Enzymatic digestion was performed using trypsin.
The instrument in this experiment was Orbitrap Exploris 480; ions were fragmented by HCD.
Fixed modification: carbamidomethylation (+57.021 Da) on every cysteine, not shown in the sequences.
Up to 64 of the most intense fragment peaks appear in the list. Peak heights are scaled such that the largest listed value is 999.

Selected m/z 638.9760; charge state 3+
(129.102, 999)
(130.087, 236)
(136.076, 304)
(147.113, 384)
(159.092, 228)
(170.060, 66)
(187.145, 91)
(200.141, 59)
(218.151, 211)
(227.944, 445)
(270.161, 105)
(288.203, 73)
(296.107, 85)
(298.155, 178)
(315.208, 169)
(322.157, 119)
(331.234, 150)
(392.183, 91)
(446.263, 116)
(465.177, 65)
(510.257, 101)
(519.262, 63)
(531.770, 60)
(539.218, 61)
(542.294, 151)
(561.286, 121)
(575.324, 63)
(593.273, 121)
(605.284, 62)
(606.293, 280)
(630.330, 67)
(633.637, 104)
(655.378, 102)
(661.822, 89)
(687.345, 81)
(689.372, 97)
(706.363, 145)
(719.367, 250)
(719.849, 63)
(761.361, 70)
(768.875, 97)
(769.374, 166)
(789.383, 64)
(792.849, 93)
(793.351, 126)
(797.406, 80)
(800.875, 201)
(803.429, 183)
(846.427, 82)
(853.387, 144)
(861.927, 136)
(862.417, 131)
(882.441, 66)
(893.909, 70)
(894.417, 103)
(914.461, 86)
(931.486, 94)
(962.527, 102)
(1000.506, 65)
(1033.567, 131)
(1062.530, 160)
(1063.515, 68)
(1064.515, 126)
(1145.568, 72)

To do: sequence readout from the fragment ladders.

Neutral mass 1913.906 Da (precursor m/z 638.9760, 3+).

Reading from the C-terminal end, the y series starts at water plus a proton (19.018):
y1 147.113: +128.095 = K
y2 218.151: +71.038 = A
y3 331.234: +113.083 = L/I
y4 446.263: +115.029 = D
y5 561.286: +115.023 = D
y6 689.372: +128.086 = K
y7 803.429: +114.057 = N
y8 931.486: +128.057 = Q
y9 1062.530: +131.044 = M
Final y -> MH+: 852.38 = a gap, left open

From a start of one proton (1.007), the b ions read from the N-terminal end:
b? 593.273: +592.266 = a gap, left open
b? 706.363: +113.090 = L/I
b? 853.387: +147.024 = M(+15.99)

Partial sequence: [gap 592.266]LM(+15.99)MQNKDDLAK. L stands for leucine or isoleucine, which have the same mass.

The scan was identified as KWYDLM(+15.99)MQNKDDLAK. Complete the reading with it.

KWYD weighs 592.265, for the gap of 592.266.
Total: 1913.902 Da calculated, 1913.906 Da from the precursor.

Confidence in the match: 0.99
Interpreted peaks: 129.102 (y1-18), 130.087 (y1-17), 136.076 (immonium Y), 147.113 (y1), 159.092 (immonium W), 200.141 (y2-18), 218.151 (y2), 298.155 (b2-17), 331.234 (y3), 392.183 (YDL internal), 446.263 (y4), 465.177 (WYD internal), 531.770 (y9(2+)), 539.218 (YDLM(+15.99) internal), 561.286 (y5), 593.273 (b4), 605.284 (y10(2+)), 661.822 (y11(2+)), 689.372 (y6), 706.363 (b5), 768.875 (y13-64(2+)), 769.374 (y13-64(2+) 13C), 792.849 (b12(2+)), 793.351 (b12(2+) 13C), 800.875 (y13(2+)), 803.429 (y7), 853.387 (b6), 893.909 (y14(2+)), 894.417 (y14(2+) 13C), 914.461 (y8-17), 931.486 (y8), 1062.530 (y9), 1145.568 (y10-64)